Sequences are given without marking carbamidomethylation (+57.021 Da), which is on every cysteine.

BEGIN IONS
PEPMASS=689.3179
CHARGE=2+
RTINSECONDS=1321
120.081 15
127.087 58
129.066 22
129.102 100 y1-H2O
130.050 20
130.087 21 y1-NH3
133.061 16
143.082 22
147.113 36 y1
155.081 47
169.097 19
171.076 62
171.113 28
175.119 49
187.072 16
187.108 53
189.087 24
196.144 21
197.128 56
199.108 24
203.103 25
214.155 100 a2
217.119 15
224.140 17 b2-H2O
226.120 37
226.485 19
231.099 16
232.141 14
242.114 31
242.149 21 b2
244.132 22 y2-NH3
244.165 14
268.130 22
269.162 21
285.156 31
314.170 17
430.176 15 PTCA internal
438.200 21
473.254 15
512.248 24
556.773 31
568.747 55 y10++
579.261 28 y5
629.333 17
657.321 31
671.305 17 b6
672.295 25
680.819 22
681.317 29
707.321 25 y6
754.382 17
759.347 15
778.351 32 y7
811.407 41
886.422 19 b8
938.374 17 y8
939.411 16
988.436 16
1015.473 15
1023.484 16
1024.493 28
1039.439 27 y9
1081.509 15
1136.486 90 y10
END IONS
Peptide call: QLPTCAQSCANK 0.99
Mods: only the fixed ones | Molecular formula: C54H92N18O20S2 | Calculated monoisotopic mass: 1376.6177 Da | Precursor mass error: +2.6 ppm | Intensity explained: 35% | Cleavages seen: 8 of 11 | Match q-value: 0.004 | Cleavage: one end was not made by the enzyme | Residues whose order the peaks leave open: Q1-L2, C9-N11

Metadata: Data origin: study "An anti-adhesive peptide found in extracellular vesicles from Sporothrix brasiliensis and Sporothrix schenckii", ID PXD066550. Source species: Sporothrix sp. The protease here was trypsin. Fragment spectra were generated by HCD and measured on Orbitrap Exploris 480.